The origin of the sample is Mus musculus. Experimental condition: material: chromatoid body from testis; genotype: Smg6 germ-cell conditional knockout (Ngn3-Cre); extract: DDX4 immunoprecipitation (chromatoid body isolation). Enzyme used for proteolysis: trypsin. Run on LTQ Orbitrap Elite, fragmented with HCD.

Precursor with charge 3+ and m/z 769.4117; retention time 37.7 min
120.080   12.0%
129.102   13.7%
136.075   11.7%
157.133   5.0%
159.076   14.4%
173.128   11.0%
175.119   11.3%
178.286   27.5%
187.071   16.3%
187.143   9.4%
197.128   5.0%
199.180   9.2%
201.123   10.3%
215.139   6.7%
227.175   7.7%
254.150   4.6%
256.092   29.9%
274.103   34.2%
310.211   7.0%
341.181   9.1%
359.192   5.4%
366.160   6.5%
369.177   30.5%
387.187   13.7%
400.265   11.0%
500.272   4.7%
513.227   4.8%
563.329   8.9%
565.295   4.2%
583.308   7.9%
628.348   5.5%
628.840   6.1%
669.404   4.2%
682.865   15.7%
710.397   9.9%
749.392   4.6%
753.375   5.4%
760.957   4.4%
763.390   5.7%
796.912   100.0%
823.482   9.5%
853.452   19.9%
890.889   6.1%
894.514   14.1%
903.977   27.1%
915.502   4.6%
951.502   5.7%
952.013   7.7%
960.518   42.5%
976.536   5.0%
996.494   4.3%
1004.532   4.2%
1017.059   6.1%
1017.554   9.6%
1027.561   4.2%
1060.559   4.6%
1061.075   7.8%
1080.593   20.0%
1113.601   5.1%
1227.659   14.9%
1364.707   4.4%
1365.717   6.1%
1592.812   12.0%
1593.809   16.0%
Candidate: DASILTIPMHFWALFYPKR
Confidence: firm, 99%
Modifications: none
Chemical formula: C112H164N26O25S
Monoisotopic mass: 2305.2082 Da
Precursor mass error: +2.2 ppm
Protein match: Piwi-like protein 2 (Piwil2, Q8CDG1)
Location: 593-611
Residues whose order the peaks leave open: D1-A2, P8-M9, P17-K18
Explained peaks: imm F 120.080, imm Y 136.075, a2 159.076, int SI-CO 173.128, y1 175.119, b2 187.071, int LT-CO 187.143, int LT-H2O 197.128, int IL-CO 199.180, int SI 201.123, int LT 215.139, int IL 227.175, b3-H2O 256.092, b3 274.103, a4 359.192, int PMH 366.160, b4-H2O 369.177, b4 387.187, y3 400.265, b5 500.272, int PMHF 513.227, y4 563.329, b6-H2O 583.308, y10^2 682.865, y5 710.397, y12^2 796.912, y6 823.482, y13^2 853.452, y7 894.514, y14^2 903.977, y15-NH3^2 952.013, y15^2 960.518, y16^2 1017.059, y16^2 iso1 1017.554, y8 1080.593, y9 1227.659, y12 1592.812, y12 iso1 1593.809